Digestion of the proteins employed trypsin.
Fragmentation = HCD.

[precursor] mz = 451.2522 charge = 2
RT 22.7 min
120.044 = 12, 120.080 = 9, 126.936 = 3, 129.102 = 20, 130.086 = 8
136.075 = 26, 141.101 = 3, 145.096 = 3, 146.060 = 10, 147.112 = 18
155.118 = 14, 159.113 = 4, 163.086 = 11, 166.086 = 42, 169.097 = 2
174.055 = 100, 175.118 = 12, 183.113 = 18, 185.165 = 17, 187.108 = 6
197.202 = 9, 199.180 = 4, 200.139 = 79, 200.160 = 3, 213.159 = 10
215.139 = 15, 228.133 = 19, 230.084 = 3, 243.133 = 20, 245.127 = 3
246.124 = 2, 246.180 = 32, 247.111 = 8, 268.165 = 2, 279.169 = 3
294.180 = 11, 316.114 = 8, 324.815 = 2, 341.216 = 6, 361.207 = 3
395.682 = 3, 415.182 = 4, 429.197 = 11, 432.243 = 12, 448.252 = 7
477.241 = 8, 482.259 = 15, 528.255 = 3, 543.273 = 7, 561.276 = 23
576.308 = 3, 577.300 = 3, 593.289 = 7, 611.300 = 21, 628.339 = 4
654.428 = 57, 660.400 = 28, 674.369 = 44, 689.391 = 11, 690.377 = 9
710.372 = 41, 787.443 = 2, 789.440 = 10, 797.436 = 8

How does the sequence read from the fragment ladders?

The 2+ precursor ion, m/z 451.2522, has neutral mass 900.490 Da.

y ladder, read from the C-terminal end, beginning with water plus a proton (19.018):
y1 147.112: +128.094 = K
y2 246.180: +99.068 = V
y3 361.207: +115.027 = D
y4 432.243: +71.036 = A
y6 674.369: +242.126 = tentatively E + L/I, or K + N, order unknown
End of the y ladder to MH+: 227.13 = tentatively A + R, or L/I + N, or Q + V, order unknown

b-ion series, N-terminus onward, starting at 1.007 (a proton):
b2 228.133: +227.126 = tentatively A + R, or L/I + N, or Q + V, order unknown
b3 341.216: +113.083 = L/I

b 341.216 plus y 432.243 differs from the neutral mass plus two protons by 129.05 = E

Reading, N- to C-terminus: (227.126 Da)LEADVK (unresolved stretches are given as masses). L stands for leucine or isoleucine, which have the same mass.

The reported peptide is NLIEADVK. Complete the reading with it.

Gap 227.126 -> NL (227.127)
The peptide's calculated mass is 900.492 Da.

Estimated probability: 99%
Assignments: 129.102 [y(1)-H2O], 130.086 [y(1)-NH3], 147.112 [y(1)], 200.139 [a(2)], 228.133 [b(2)], 246.180 [y(2)], 316.114 [internal EAD], 341.216 [b(3)], 361.207 [y(3)], 415.182 [internal EADV], 429.197 [internal IEAD], 432.243 [y(4)], 543.273 [y(5)-H2O], 674.369 [y(6)]